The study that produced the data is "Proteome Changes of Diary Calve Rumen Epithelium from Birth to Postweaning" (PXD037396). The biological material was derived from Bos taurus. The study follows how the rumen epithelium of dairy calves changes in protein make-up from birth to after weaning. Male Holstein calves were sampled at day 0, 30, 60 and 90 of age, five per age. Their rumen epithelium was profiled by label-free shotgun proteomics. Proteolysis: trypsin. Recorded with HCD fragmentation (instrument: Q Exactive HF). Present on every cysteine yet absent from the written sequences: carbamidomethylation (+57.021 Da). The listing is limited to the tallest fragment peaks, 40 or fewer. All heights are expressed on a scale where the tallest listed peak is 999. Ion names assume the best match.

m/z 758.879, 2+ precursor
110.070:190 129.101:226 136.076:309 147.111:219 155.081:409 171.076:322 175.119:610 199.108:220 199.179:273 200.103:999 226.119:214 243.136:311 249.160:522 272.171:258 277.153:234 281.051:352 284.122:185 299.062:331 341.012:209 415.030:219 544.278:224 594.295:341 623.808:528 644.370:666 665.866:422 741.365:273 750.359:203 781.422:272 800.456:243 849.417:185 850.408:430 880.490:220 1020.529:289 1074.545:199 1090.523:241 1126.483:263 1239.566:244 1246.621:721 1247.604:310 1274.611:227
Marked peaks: y1 147.11, y8 850.41, y10 1020.53, y12 1246.62, y12^2 623.81, b3 200.10, y1-H2O 129.10, precursor-NH3^2 750.36, internal-PEG 284.12
Peptide call: GAAAPEGLSEAEVTSK (highly likely)
Matched intensity: 29%; Bonds covered: 5 of 15; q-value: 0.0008; Protein: Nuclear autoantigenic sperm protein (NASP, Q2T9P4); Species: Bos taurus